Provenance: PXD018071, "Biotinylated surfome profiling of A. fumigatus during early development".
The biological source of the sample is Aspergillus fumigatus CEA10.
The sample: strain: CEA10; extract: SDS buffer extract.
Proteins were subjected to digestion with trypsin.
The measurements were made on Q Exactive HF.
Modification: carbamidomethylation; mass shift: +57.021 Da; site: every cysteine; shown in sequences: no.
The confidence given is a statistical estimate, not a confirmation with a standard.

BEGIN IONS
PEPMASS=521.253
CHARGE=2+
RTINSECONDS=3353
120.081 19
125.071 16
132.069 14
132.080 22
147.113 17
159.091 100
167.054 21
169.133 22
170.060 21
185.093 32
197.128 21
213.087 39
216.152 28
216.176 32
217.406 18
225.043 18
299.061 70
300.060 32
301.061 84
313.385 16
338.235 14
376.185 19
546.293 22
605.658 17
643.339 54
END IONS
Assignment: DPWPVANDK 98%
Modifications: none
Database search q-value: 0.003
Taxon: Aspergillus fumigatus
Observed mass: 1040.491 Da
Peak annotations: 147.11 = y1 | 376.19 = y3 | 546.29 = y5 | 643.34 = y6 | 213.09 = b2 | 185.09 = a2 | 159.09 = immonium W